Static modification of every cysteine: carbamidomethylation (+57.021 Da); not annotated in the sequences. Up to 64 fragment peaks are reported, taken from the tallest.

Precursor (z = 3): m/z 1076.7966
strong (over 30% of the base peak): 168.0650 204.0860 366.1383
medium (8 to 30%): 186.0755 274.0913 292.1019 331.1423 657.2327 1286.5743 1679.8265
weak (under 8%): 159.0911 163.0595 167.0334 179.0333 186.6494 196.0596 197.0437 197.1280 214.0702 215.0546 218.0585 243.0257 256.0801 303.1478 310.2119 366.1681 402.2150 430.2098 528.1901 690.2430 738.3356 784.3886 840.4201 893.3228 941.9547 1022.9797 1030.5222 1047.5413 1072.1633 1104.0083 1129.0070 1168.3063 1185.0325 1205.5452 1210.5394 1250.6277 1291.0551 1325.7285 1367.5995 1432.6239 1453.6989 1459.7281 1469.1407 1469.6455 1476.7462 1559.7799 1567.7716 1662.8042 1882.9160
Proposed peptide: CGLVPVLAENYN[Glycan:HexNAc4Hex4NeuAc1]K, probability 90%
Modifications: an N-glycan of composition HexNAc4Hex4NeuAc1 on N12
Monoisotopic mass: 3227.3685 Da
Backbone bonds with an ion: 4 of 12
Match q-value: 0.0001
Observed mass: 3227.368 Da
Fragment assignments: HexNAc-2H2O oxonium = 168.0650, HexNAc-H2O oxonium = 186.0755, VP internal = 197.1280, HexNAc oxonium = 204.0860, b2 = 218.0585, NeuAc-H2O oxonium = 274.0913, NeuAc oxonium = 292.1019, a3 = 303.1478, LVP internal = 310.2119, b3 = 331.1423, HexHexNAc oxonium = 366.1383, a4 = 402.2150, b4 = 430.2098, Hex2HexNAc oxonium = 528.1901, HexHexNAcNeuAc oxonium = 657.2327, y6 = 738.3356, Y1^2+ = 840.4201, Y2^2+ = 941.9547, Y3^2+ = 1022.9797, y9-NH3 = 1030.5222, y9 = 1047.5413, Y4^2+ = 1104.0083, Y5^2+ = 1185.0325, Y0 = 1476.7462, Y1 = 1679.8265, Y2 = 1882.9160

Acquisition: Digestion: trypsin. MS/MS fragmentation: HCD.